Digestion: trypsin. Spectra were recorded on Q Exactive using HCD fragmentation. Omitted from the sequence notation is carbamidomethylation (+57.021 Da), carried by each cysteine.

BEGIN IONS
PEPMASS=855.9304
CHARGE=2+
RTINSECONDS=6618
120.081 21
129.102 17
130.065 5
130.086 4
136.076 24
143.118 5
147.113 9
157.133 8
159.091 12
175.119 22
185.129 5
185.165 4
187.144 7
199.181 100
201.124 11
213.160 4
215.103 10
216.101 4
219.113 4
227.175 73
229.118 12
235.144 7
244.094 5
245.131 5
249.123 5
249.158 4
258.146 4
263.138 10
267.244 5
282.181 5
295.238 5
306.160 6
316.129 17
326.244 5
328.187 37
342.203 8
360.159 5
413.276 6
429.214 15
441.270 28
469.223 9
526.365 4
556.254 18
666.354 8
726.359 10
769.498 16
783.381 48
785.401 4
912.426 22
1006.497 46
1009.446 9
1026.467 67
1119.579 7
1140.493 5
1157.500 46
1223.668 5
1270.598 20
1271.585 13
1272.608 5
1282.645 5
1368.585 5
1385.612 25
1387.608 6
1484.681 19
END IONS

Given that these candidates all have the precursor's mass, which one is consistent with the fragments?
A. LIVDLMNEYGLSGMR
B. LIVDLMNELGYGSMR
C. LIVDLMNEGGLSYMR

Option C.

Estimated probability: 0.99
Assignments:
- imm Y, 136.076
- y1, 175.119
- internal IV-CO, 185.165
- a2, 199.181
- internal LS, 201.124
- internal IV, 213.160
- internal VD, 215.103
- b2, 227.175
- internal DL, 229.118
- internal NE, 244.094
- internal LM, 245.131
- internal GLS, 258.146
- y2, 306.160
- b3, 326.244
- internal IVD, 328.187
- internal DLM, 360.159
- a4, 413.276
- b4, 441.270
- y3, 469.223
- y4, 556.254
- y6, 726.359
- y7, 783.381
- y8, 912.426
- y9-NH3, 1009.446
- y9, 1026.467
- y10, 1157.500
- y11, 1270.598
- y12-NH3, 1368.585
- y12, 1385.612
- y13, 1484.681